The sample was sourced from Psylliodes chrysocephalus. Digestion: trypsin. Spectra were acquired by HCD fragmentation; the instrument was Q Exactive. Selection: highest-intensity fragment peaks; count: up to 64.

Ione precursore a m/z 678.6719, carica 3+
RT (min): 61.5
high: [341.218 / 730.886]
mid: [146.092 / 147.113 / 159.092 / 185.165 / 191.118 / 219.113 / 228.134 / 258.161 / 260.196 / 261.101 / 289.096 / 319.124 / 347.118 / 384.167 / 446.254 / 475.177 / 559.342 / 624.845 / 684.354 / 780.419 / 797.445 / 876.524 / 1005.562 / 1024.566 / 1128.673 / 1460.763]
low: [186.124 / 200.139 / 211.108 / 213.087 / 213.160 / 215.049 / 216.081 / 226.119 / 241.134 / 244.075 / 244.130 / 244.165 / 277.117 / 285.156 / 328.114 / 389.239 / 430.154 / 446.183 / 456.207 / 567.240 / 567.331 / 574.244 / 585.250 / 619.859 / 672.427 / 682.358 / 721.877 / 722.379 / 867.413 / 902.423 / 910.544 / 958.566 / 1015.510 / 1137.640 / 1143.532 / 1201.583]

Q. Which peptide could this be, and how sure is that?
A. (cam)-AC(cam)WVPDDKEGFLLGEIK
Confidence: high

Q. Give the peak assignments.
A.
  147.11 y1
  159.09 immonium W
  213.09 int PD
  244.13 int DK
  260.20 y2
  261.10 a2
  289.10 b2
  319.12 int C(cam)W-CO
  328.11 int PDD
  347.12 int C(cam)W
  389.24 y3
  446.18 int C(cam)WV
  456.21 int PDDK
  475.18 b3
  559.34 y5
  567.33 y10^2
  574.24 b4
  585.25 int PDDKE
  624.85 y11^2
  672.43 y6
  682.36 y12^2
  721.88 y13-H2O^2
  722.38 y13-H2O^2 iso1
  730.89 y13^2
  780.42 y14^2
  876.52 y8
  1005.56 y9
  1460.76 y13

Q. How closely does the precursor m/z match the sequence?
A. The theoretical value, m/z 678.6715, yields a relative error of +0.5 ppm.

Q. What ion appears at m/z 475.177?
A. At m/z 475.177: b3, corresponding to the first 3 residues (ACW), charge 1+.

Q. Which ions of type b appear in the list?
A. b2, b3 and b4.

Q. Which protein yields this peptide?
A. Myosin heavy chain, muscle (PSYICH_LOCUS1747, A0A9P0CBR1), residues 38 to 54.